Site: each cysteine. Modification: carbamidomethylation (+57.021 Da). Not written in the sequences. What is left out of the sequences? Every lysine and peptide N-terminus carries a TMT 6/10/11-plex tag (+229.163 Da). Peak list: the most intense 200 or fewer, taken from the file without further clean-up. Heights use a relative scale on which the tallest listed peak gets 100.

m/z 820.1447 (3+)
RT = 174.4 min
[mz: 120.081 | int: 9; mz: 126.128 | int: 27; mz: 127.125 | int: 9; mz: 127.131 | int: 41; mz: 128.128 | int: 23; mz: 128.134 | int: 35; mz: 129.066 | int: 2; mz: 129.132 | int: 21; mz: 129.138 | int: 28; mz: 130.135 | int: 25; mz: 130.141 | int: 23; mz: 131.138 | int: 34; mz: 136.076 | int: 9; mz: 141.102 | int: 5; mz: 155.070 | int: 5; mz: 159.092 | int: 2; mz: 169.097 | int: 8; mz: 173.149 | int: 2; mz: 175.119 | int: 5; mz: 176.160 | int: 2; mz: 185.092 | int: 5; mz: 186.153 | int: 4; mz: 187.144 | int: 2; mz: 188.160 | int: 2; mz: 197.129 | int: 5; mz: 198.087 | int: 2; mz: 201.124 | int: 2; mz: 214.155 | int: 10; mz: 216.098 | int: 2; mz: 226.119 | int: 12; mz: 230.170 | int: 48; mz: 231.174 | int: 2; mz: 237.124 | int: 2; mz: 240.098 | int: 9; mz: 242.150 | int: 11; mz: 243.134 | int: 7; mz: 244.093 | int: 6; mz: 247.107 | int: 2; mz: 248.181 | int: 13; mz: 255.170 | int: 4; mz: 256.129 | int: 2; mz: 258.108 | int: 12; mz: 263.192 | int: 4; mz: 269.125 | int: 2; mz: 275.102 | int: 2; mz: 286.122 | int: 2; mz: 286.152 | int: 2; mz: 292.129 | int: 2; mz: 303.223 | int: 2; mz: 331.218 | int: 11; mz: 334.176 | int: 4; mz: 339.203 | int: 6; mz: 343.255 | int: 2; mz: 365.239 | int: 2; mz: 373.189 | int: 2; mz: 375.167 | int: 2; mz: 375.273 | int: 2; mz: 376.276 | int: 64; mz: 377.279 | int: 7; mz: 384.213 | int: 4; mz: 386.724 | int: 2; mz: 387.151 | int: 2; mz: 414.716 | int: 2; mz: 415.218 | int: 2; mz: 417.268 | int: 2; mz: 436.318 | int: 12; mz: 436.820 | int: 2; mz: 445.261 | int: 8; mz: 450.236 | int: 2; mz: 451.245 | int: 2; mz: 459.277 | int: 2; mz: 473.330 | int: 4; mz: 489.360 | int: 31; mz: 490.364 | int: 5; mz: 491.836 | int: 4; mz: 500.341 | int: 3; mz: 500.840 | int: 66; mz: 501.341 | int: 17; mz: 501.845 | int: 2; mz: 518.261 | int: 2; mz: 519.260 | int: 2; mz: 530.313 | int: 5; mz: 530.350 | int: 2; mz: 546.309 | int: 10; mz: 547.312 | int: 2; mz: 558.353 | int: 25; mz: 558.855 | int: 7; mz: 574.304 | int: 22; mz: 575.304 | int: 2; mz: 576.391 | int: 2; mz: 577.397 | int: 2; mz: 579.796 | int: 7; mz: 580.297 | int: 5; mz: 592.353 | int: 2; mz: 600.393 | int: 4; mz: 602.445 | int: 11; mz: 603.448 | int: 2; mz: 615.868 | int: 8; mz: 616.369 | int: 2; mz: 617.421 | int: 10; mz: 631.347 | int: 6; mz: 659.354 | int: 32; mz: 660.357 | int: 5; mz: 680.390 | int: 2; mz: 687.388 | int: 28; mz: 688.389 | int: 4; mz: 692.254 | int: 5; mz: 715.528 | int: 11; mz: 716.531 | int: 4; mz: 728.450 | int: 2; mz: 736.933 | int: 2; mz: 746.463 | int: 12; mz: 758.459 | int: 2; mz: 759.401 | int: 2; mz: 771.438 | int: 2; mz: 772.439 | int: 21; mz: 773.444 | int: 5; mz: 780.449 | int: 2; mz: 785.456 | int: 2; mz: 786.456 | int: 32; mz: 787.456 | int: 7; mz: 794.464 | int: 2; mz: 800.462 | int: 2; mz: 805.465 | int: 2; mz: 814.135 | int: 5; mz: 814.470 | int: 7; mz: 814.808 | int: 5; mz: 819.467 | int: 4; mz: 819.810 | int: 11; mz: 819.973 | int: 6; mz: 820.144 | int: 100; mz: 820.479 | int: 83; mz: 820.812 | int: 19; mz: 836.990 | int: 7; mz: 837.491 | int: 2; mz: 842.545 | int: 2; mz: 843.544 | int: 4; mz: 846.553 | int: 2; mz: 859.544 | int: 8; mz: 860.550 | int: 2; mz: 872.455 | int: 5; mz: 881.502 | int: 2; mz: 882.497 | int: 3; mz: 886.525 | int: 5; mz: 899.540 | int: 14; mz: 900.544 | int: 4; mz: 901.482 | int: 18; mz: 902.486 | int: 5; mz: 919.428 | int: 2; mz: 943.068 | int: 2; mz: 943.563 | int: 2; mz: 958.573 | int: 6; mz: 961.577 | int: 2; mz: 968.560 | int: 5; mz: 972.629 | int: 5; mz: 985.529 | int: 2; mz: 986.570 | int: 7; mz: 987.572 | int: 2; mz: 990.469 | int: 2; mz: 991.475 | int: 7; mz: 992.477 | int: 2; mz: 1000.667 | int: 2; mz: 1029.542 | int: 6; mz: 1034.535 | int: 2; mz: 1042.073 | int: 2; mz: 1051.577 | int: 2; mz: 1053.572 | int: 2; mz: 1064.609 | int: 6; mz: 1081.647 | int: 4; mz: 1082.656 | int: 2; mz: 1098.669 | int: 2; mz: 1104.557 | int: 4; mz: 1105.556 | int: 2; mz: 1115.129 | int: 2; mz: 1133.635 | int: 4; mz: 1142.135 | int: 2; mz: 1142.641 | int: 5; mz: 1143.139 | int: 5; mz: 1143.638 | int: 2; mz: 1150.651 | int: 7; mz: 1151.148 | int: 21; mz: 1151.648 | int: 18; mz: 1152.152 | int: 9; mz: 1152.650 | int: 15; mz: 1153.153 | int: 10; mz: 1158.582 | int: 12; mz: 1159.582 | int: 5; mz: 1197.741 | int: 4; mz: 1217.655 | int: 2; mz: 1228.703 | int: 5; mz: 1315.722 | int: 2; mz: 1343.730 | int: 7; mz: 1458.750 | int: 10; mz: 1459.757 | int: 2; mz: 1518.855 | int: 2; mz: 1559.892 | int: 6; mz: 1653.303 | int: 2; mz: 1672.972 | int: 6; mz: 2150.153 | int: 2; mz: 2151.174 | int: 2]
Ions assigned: 376.276 (y1 +K), 489.360 (y2 +L), 602.445 (y3 +L), 715.528 (y4 +L), 436.318 (y5²⁺ +R), 1000.667 (y6 +E), 500.840 (y6²⁺), 558.353 (y7²⁺ +D), 615.868 (y8²⁺ +D), 680.390 (y9²⁺ +E), 736.933 (y10²⁺ +L), 1559.892 (y11 +S), 780.449 (y11²⁺), 1672.972 (y12 +L), 836.990 (y12²⁺), 886.525 (y13²⁺ +V), 943.068 (y14²⁺ +L), 1064.609 (y16²⁺ +NE), 331.218 (b1 +T), 445.261 (b2 +N), 574.304 (b3 +E), 687.388 (b4 +L), 786.456 (b5 +V), 899.540 (b6 +L), 986.570 (b7 +S), 1228.703 (b9 +LE), 1343.730 (b10 +D), 1458.750 (b11 +D), 872.455 (b13²⁺ +ER), 985.529 (b15²⁺ +LL), 1042.073 (b16²⁺ +L), 491.836 (y6-H2O²⁺), 1098.669 (y7-NH3), 771.438 (y11-H2O²⁺), 968.560 (b7-H2O), 1081.647 (b8-H2O), 303.223 (a1), 417.268 (a2), 546.309 (a3), 758.459 (a5), 958.573 (a7), 814.135 (prec-H2O³⁺), 820.144 (prec³⁺), 201.124 (internal-LS), 216.098 (internal-NE-CO), 243.134 (internal-EL), 244.093 (internal-NE), 286.152 (internal-ER), 230.170 (tag ion), 126.128 (reporter ion), 127.125 (reporter ion), 127.131 (reporter ion), 128.128 (reporter ion), 128.134 (reporter ion), 129.132 (reporter ion), 129.138 (reporter ion), 130.135 (reporter ion), 130.141 (reporter ion), 131.138 (reporter ion), 231.174 (tag ion 13C), 377.279 (y1 13C), 436.820 (y5²⁺ 13C), 490.364 (y2 13C), 501.341 (y6²⁺ 13C), 501.845 (y6²⁺ 13C2), 547.312 (a3 13C), 558.855 (y7²⁺ 13C), 575.304 (b3 13C), 603.448 (y3 13C), 616.369 (y8²⁺ 13C), 688.389 (b4 13C), 716.531 (y4 13C), 787.456 (b5 13C), 814.470 (prec-H2O³⁺ 13C), 814.808 (prec-H2O³⁺ 13C2), 820.479 (prec³⁺ 13C), 820.812 (prec³⁺ 13C2), 837.491 (y12²⁺ 13C), 900.544 (b6 13C), 943.563 (y14²⁺ 13C), 987.572 (b7 13C), 1082.656 (b8-H2O 13C), 1459.757 (b11 13C)
Peptide: TNELVLSLEDDERLLLK
Reliability: secure
Formula: C103[13C]8H190N24[15N]2O35
Calculated monoisotopic mass: 2457.4096 Da
Share of listed intensity explained: 65%
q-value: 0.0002
Protein: UPF0538 protein C2orf76 (C2orf76, Q3KRA6)
Species: Homo sapiens
Observed mass: 2457.412 Da
Order not fixed by the main ion series: none

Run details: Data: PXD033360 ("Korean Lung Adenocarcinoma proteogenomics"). Sample: Homo sapiens. Cryo-pulverized tissue lysed in 8 M urea, reduced, alkylated, LysC/trypsin digested, TMT 10-plex labelled, high-pH reversed-phase fractionated (24 fractions), nanoLC C18 50 cm, 180 min gradient, Q Exactive DDA HCD. Recorded for this sample: material: lung tissue; clinical group: never-smoker lung adenocarcinoma without EGFR or ALK alteration; extract: tryptic peptides, high-pH reversed-phase fraction, global proteome; fraction: 10. The protease here was trypsin. Fragmentation was carried out by HCD, with Q Exactive as the instrument.